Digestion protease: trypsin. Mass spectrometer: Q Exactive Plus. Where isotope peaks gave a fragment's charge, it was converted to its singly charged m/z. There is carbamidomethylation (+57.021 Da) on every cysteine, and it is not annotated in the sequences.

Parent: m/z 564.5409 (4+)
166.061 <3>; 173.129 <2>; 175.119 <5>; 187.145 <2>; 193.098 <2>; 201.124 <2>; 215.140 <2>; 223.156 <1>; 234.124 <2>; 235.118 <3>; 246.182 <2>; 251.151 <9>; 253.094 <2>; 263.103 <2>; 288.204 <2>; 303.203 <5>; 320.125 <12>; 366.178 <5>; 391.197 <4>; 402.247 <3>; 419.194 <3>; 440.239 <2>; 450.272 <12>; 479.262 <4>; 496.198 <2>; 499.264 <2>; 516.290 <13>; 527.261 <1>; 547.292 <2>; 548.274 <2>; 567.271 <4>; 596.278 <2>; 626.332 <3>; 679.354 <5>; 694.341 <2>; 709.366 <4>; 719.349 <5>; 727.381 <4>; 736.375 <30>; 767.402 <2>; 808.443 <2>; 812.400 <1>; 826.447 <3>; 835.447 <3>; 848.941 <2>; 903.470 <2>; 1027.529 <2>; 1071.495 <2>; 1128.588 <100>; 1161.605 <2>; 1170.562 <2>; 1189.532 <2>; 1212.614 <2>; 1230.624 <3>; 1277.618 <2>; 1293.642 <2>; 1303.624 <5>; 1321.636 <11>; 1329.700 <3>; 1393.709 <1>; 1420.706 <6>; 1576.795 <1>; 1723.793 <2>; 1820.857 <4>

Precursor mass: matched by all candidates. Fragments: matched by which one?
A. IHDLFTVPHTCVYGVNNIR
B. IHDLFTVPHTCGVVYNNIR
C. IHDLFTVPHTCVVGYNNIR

(C)
The number of matched b and y ions is 15 for A, 15 for B and 17 for C.

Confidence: very strong, 99%
Assigned peaks: 175.119 y1 | 288.204 y2 | 402.247 y3 | 516.290 y4 | 679.354 y5 | 736.375 y6 | 835.447 y7 | 251.151 b2 | 366.178 b3 | 479.262 b4 | 626.332 b5 | 727.381 b6 | 826.447 b7 | 1161.605 b10 | 1321.636 b11 | 1420.706 b12 | 1576.795 b14 | 499.264 y4-NH3 | 719.349 y6-NH3 | 709.366 b6-H2O | 808.443 b7-H2O | 1303.624 b11-H2O | 223.156 a2 | 1293.642 a11 | 496.198 internal PHTC